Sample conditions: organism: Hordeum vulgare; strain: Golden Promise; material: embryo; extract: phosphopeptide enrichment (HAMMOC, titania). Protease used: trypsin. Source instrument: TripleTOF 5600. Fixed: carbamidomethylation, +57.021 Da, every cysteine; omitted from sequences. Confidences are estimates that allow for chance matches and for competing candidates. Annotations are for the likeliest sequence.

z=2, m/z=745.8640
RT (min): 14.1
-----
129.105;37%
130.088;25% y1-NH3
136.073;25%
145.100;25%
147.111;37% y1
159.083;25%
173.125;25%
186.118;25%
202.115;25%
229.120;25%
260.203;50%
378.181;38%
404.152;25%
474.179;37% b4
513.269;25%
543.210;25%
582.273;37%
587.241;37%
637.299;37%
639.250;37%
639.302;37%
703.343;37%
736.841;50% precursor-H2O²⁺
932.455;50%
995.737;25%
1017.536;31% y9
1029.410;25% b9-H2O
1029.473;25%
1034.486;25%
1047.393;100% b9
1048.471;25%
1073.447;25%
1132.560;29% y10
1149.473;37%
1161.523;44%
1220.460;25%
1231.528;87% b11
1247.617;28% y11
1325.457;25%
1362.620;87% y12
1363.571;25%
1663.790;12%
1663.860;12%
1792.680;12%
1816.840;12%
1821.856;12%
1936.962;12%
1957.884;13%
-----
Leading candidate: KDDDLSEEDLALK [0.99]
Mods: none; Molecular formula: C62H103N15O27; Theoretical neutral mass: 1489.7148 Da; Precursor mass error: -0.9 ppm; Intensity explained: 35%; Bond coverage: 7 of 12; Observed mass: 1489.713 Da; Order taken from the database: L5-D9, L10-A11